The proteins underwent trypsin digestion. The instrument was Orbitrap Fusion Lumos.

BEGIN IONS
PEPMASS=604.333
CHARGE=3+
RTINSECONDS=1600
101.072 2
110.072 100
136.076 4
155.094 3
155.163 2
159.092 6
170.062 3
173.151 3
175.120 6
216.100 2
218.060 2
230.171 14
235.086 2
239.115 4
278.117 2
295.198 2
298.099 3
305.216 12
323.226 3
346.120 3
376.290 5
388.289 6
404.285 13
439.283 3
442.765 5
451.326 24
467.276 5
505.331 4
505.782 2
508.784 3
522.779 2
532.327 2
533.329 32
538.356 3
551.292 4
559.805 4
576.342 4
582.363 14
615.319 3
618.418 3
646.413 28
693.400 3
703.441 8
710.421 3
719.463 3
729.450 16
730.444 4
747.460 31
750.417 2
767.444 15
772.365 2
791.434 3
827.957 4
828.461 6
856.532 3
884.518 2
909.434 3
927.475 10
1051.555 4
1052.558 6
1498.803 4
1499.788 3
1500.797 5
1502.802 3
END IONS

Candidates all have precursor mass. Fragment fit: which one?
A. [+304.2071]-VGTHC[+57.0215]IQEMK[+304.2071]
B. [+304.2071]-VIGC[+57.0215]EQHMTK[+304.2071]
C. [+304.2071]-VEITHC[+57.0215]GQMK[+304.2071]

Selected: C, [+304.2071]-VEITHC[+57.0215]GQMK[+304.2071]. The counts of b and y ions that match are 4 for A, 2 for B and 14 for C.

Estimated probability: 99%
Assignments: {"y1 +K[+304.2071]": 451.326, "y2 +M": 582.363, "y3 +Q": 710.421, "y4 +G": 767.444, "y5 +C[+57.0215]": 927.475, "b1 +[+304.2071]-V": 404.285, "b2 +E": 533.329, "b3 +I": 646.413, "b4 +T": 747.460, "b5 +H": 884.518, "b5²⁺": 442.765, "b6²⁺ +C[+57.0215]": 522.779, "b7²⁺ +G": 551.292, "b8²⁺ +Q": 615.319, "y3-NH3": 693.400, "y4-NH3": 750.417, "b4-H2O": 729.450, "a1": 376.290, "a2": 505.331, "a3": 618.418, "a4": 719.463, "int C[+57.0215]G": 218.060, "int TH": 239.115, "int HC[+57.0215]": 298.099, "int C[+57.0215]GQ": 346.120, "Imm-Q": 101.072, "Imm-H": 110.072, "intact tag": 305.216}